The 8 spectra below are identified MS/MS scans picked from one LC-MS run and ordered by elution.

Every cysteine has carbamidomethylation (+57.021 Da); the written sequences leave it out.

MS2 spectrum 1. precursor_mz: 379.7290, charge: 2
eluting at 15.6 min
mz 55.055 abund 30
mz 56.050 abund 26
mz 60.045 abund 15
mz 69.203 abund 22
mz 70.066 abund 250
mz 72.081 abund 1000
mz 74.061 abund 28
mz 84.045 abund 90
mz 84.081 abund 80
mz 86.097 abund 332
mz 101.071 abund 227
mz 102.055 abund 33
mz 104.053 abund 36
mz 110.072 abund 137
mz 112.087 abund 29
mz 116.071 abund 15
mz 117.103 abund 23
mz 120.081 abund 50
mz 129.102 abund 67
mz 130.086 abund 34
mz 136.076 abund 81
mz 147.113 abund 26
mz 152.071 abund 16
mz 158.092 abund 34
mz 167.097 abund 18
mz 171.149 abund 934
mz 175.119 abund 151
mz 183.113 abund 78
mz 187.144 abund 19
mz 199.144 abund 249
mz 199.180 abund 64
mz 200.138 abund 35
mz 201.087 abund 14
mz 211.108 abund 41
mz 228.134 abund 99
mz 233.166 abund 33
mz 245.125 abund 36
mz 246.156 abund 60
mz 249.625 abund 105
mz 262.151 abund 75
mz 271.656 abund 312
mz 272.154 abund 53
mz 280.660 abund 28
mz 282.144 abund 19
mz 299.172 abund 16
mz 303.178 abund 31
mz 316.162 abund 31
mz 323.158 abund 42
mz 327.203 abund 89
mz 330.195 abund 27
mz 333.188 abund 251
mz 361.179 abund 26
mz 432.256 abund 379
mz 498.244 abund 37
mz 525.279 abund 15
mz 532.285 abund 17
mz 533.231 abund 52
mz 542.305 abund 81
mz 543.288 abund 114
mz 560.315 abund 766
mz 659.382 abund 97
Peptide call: VVQVASR
Est. probability: 99%
Calculated monoisotopic mass: 757.4446 Da
Annotated peaks: 60.045 (imm(S)); 72.081 (imm(V)); 84.045 (imm(Q-NH3)); 101.071 (imm(Q)); 112.087 (imm(R-NH3)); 158.092 (y1-NH3); 171.149 (a2); 175.119 (y1); 199.144 (b2); 200.138 (internal VQ-CO); 228.134 (internal VQ); 245.125 (y2-NH3); 262.151 (y2); 271.656 (y5-H2O^2+); 280.660 (y5^2+); 299.172 (internal QVA); 316.162 (y3-NH3); 327.203 (b3); 330.195 (y6^2+); 333.188 (y3); 432.256 (y4); 542.305 (y5-H2O); 543.288 (y5-NH3); 560.315 (y5); 659.382 (y6)

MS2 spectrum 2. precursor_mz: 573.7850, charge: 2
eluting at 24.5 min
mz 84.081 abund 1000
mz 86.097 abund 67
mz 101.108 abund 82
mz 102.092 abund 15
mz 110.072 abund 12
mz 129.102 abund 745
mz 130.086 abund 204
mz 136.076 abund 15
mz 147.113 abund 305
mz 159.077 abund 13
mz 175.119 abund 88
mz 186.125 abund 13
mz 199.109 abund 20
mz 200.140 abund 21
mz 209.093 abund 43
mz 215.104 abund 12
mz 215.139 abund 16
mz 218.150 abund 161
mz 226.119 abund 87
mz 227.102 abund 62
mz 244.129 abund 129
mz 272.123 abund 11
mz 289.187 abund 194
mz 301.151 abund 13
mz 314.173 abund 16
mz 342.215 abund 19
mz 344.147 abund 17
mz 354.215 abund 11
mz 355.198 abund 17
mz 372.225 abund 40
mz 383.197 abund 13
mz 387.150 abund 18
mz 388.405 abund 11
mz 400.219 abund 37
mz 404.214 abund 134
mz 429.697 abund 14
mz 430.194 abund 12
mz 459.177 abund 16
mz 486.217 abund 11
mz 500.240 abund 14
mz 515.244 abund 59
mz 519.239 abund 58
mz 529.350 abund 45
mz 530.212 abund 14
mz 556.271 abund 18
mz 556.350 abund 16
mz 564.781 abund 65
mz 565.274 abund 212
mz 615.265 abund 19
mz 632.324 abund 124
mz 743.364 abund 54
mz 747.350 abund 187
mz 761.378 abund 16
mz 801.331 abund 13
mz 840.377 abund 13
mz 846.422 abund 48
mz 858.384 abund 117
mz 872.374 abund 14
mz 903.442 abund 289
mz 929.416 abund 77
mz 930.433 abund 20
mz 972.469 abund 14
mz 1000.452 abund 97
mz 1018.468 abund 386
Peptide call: KDGVDLDDAAK
Est. probability: 99%
Calculated monoisotopic mass: 1145.5564 Da
Annotated peaks: 84.081 (imm(K-NH3)); 86.097 (imm(L/I)); 101.108 (a1); 129.102 (y1-H2O); 130.086 (y1-NH3); 147.113 (y1); 200.140 (y2-H2O); 215.104 (internal VD); 218.150 (y2); 226.119 (b2-H2O); 227.102 (b2-NH3); 244.129 (b2); 272.123 (internal DGV); 289.187 (y3); 301.151 (b3); 344.147 (internal DLD); 372.225 (a4); 383.197 (b4-NH3); 387.150 (internal DGVD); 400.219 (b4); 404.214 (y4); 429.697 (b8^2+); 515.244 (b5); 519.239 (y5); 564.781 (parent-H2O^2+); 565.274 (parent-NH3^2+); 632.324 (y6); 743.364 (b7); 747.350 (y7); 840.377 (b8-H2O); 846.422 (y8); 858.384 (b8); 903.442 (y9); 929.416 (b9); 972.469 (a10); 1000.452 (b10); 1018.468 (y10)

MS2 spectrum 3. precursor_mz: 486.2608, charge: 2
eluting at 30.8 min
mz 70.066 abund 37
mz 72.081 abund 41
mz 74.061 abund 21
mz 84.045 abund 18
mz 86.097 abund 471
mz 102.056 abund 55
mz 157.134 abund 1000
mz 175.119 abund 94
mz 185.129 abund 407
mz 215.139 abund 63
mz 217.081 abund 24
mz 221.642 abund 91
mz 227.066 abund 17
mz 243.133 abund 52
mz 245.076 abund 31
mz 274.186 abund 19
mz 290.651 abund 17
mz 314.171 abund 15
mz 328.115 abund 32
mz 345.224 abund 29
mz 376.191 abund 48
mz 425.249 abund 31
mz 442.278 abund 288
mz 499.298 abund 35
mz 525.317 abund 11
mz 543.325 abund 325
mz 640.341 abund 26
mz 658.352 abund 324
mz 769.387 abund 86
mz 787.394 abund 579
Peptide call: ALEDTPAVR
Est. probability: 99%
Calculated monoisotopic mass: 970.5084 Da
Annotated peaks: 70.066 (imm(P)); 72.081 (imm(V)); 74.061 (imm(T)); 84.045 (imm(E-H2O)); 86.097 (imm(L/I)); 102.056 (imm(E)); 157.134 (a2); 175.119 (y1); 185.129 (b2); 215.139 (internal LE-CO); 217.081 (internal DT); 221.642 (y4^2+); 227.066 (internal ED-H2O); 243.133 (internal LE); 245.076 (internal ED); 274.186 (y2); 314.171 (b3); 345.224 (y3); 425.249 (y4-NH3); 442.278 (y4); 525.317 (y5-H2O); 543.325 (y5); 640.341 (y6-H2O); 658.352 (y6); 769.387 (y7-H2O); 787.394 (y7)

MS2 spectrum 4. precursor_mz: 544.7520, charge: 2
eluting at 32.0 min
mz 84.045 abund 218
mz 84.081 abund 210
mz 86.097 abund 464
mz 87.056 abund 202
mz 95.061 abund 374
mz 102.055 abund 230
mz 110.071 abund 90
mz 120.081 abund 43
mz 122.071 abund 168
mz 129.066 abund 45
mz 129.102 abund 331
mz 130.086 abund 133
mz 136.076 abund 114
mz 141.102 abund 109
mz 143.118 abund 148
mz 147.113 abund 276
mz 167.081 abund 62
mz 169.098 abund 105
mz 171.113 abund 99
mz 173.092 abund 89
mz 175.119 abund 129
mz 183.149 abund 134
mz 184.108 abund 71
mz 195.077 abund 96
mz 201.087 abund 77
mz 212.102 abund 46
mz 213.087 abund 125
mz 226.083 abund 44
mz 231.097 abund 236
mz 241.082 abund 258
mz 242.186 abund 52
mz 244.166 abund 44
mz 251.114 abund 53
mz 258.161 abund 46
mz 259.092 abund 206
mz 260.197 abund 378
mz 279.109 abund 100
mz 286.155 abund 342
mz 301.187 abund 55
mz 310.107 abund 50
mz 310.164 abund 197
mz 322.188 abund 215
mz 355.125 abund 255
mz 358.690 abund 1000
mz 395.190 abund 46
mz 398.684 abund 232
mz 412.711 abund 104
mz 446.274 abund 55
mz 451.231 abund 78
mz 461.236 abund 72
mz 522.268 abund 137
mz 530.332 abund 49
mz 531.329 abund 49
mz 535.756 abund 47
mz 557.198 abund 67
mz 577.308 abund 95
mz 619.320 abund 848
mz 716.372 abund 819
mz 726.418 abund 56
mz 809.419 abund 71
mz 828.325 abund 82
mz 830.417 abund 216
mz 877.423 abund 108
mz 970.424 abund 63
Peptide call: EENPPAEFR
Est. probability: 99%
Calculated monoisotopic mass: 1087.4934 Da
Annotated peaks: 84.045 (imm(E-H2O)); 87.056 (imm(N)); 102.055 (a1); 120.081 (imm(F)); 141.102 (internal PA-CO); 169.098 (internal PA); 173.092 (internal AE-CO); 175.119 (y1); 184.108 (internal NP-CO); 201.087 (internal AE); 212.102 (internal NP); 231.097 (a2); 241.082 (b2-H2O); 259.092 (b2); 310.164 (y5^2+); 322.188 (y2); 355.125 (b3-H2O); 358.690 (y6^2+); 395.190 (internal PPAE); 451.231 (y3); 522.268 (y4); 619.320 (y5); 716.372 (y6); 830.417 (y7)

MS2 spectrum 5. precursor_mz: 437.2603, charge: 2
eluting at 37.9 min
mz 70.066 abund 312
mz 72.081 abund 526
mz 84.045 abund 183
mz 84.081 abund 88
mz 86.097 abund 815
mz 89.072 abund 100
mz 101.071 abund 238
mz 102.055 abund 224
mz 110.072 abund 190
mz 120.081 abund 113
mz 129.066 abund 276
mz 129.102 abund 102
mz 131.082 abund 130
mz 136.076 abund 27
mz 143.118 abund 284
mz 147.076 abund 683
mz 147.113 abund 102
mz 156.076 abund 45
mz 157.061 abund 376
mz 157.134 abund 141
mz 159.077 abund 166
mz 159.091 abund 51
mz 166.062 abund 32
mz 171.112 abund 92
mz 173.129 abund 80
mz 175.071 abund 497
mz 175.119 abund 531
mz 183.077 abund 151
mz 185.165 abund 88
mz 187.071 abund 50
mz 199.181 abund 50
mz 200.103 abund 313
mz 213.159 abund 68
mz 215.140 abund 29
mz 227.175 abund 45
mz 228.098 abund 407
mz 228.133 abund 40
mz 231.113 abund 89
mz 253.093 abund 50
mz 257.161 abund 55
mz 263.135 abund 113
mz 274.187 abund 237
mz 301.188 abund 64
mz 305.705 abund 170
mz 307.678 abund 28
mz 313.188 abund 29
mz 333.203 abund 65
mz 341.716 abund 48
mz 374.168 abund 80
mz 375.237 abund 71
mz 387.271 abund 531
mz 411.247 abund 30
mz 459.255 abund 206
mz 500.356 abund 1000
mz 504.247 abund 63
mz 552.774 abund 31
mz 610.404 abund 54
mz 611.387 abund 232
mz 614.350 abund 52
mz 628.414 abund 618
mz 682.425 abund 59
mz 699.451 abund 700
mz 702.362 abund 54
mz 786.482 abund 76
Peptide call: SSAQIIVR
Est. probability: 99%
Calculated monoisotopic mass: 872.5080 Da
Annotated peaks: 72.081 (imm(V)); 84.045 (imm(Q-NH3)); 86.097 (imm(L/I)); 101.071 (imm(Q)); 131.082 (internal SA-CO); 147.076 (a2); 157.061 (b2-H2O); 159.077 (internal SA); 175.071 (b2); 175.119 (y1); 185.165 (internal IV-CO); 199.181 (internal II-CO); 200.103 (internal AQ); 213.159 (internal IV); 227.175 (internal II); 228.098 (b3-H2O); 257.161 (y2-NH3); 274.187 (y2); 313.188 (internal AQI); 341.716 (y6-NH3^2+); 374.168 (b4); 387.271 (y3); 500.356 (y4); 611.387 (y5-NH3); 628.414 (y5); 682.425 (y6-NH3); 699.451 (y6); 786.482 (y7)

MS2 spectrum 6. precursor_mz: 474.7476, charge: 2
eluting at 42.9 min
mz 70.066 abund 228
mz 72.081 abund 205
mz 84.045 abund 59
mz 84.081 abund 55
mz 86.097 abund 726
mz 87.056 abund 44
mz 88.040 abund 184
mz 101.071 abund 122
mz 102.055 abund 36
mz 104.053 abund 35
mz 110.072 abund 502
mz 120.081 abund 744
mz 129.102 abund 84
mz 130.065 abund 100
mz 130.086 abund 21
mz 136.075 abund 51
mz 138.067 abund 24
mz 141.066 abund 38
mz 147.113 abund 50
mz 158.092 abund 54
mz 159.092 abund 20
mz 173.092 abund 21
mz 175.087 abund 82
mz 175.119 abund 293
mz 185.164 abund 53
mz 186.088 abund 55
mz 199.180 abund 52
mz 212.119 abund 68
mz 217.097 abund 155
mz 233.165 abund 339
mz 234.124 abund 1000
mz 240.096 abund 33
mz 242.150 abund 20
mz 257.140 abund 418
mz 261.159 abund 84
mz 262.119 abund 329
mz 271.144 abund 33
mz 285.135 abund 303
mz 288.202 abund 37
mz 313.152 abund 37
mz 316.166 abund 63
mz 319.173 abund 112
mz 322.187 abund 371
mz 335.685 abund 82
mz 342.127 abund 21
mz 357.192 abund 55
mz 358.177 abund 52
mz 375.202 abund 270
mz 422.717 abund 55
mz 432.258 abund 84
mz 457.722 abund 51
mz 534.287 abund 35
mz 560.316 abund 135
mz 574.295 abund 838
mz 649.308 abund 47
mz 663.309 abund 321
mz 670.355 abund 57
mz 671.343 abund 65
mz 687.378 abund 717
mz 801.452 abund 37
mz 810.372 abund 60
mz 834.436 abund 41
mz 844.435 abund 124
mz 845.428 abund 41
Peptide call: NFLVGNER
Est. probability: 95%
Calculated monoisotopic mass: 947.4825 Da
Annotated peaks: 72.081 (imm(V)); 84.045 (imm(E-H2O)); 86.097 (imm(L/I)); 87.056 (a1); 102.055 (imm(E)); 120.081 (imm(F)); 158.092 (y1-NH3); 175.119 (y1); 233.165 (internal FL-CO); 234.124 (a2); 261.159 (internal FL); 262.119 (b2); 357.192 (b3-H2O); 358.177 (b3-NH3); 375.202 (b3); 574.295 (y5); 670.355 (y6-NH3); 687.378 (y6)

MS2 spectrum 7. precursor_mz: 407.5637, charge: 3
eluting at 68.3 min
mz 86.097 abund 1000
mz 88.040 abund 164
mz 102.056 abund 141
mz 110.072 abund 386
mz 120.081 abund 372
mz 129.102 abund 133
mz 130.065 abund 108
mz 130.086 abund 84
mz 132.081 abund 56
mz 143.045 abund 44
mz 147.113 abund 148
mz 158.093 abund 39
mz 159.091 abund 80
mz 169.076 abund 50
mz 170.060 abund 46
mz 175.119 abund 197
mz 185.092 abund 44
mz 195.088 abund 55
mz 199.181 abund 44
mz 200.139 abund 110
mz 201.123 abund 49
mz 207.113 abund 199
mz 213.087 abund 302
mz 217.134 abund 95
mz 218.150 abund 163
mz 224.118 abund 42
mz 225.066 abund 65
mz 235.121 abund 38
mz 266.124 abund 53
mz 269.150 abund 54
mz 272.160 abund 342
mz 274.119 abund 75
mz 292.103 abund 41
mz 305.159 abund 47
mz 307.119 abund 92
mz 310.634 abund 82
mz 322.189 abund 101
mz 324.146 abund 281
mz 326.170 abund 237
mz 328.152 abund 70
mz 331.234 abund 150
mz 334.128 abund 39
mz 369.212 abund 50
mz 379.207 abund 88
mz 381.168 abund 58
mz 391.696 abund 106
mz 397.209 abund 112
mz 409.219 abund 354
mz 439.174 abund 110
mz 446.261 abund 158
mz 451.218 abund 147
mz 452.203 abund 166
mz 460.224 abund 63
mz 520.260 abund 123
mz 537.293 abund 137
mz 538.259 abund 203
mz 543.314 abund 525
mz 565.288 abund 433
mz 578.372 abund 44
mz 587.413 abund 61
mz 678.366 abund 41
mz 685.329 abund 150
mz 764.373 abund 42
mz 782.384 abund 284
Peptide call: WHGALLPDLAK
Est. probability: 99%
Calculated monoisotopic mass: 1219.6713 Da
Annotated peaks: 86.097 (imm(L/I)); 88.040 (imm(D)); 110.072 (imm(H)); 129.102 (y1-H2O); 130.086 (y1-NH3); 147.113 (y1); 159.091 (imm(W)); 185.092 (internal PD-CO); 195.088 (internal HG); 200.139 (y2-H2O); 201.123 (y2-NH3); 213.087 (internal PD); 218.150 (y2); 266.124 (internal HGA); 272.160 (y5^2+); 324.146 (b2); 326.170 (internal LPD); 331.234 (y3); 379.207 (b7-H2O^2+); 381.168 (b3); 397.209 (internal PDLA); 446.261 (y4); 452.203 (b4); 537.293 (a5); 543.314 (y5); 565.288 (b5); 678.366 (b6)

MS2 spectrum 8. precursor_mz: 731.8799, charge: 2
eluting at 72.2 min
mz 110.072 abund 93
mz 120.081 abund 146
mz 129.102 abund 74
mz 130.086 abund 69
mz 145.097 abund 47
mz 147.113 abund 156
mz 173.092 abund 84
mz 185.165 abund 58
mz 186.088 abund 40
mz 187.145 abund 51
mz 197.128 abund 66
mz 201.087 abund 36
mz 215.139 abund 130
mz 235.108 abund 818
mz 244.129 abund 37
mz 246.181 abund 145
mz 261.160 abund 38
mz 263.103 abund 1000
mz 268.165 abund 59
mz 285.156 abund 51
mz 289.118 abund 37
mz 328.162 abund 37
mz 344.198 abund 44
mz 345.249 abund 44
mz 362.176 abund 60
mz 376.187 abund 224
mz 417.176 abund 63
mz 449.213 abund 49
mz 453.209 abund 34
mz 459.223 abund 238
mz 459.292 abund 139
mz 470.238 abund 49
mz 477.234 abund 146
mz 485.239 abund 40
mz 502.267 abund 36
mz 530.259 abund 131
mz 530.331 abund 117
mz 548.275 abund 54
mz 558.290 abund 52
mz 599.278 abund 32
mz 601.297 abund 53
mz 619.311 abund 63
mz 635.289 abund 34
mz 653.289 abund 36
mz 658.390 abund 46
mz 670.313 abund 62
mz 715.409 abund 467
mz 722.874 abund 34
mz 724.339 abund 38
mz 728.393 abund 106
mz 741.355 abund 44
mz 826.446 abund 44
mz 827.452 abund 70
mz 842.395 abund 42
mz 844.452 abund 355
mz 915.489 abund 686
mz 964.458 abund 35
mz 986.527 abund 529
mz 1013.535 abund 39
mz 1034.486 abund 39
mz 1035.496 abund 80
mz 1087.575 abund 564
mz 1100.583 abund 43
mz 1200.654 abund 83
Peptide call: DFLTAAEGQANVVK
Est. probability: 99%
Calculated monoisotopic mass: 1461.7464 Da
Annotated peaks: 120.081 (imm(F)); 129.102 (y1-H2O); 130.086 (y1-NH3); 145.097 (internal TA-CO); 147.113 (y1); 173.092 (internal TA); 186.088 (internal GQ); 187.145 (internal LT-CO); 197.128 (internal LT-H2O); 201.087 (internal AE); 215.139 (internal LT); 235.108 (a2); 244.129 (internal TAA); 246.181 (y2); 261.160 (internal FL); 263.103 (b2); 285.156 (internal ANV); 345.249 (y3); 376.187 (b3); 459.223 (b4-H2O); 459.292 (y4); 477.234 (b4); 530.259 (b5-H2O); 530.331 (y5); 548.275 (b5); 601.297 (b6-H2O); 619.311 (b6); 658.390 (y6); 715.409 (y7); 722.874 (parent-H2O^2+); 826.446 (y8-H2O); 844.452 (y8); 915.489 (y9); 986.527 (y10); 1087.575 (y11); 1200.654 (y12)

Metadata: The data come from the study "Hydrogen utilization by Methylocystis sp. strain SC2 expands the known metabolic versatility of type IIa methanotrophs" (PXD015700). Sample from Methylocystis hydrogenophila. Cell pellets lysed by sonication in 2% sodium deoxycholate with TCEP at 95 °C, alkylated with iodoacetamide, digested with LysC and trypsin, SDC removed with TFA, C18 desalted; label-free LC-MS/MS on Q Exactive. Sample details: strain: SC2; material: cells. Protease: trypsin. The experiment used Q Exactive as its mass spectrometer.